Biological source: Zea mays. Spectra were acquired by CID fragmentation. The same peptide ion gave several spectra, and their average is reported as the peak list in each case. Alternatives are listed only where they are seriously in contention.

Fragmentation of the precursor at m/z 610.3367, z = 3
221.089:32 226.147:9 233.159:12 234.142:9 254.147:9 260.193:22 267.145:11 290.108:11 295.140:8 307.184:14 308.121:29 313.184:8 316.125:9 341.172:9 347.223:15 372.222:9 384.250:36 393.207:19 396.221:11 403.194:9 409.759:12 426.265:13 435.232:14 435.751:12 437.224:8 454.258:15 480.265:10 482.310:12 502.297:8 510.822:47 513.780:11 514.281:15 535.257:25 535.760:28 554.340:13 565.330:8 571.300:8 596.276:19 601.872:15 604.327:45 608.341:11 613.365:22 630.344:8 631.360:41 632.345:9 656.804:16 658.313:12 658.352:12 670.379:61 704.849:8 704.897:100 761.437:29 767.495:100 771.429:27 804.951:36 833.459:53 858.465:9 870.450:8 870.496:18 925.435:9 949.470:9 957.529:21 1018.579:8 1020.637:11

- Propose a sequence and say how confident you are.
  YGSIFSRPQGLYISLK
Match confidence: 0.99

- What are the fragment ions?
  221.089 -> b2; 260.193 -> y2; 290.108 -> b3-H2O; 308.121 -> b3; 347.223 -> y3; 396.221 -> int. PQGL; 403.194 -> b4-H2O; 604.327 -> precursor-H2O 3+; 631.360 -> y11 2+; 704.897 -> y12 2+; 761.437 -> y13 2+; 804.951 -> y14 2+; 833.459 -> y15 2+; 1018.579 -> y9

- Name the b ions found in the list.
  b2 and b3.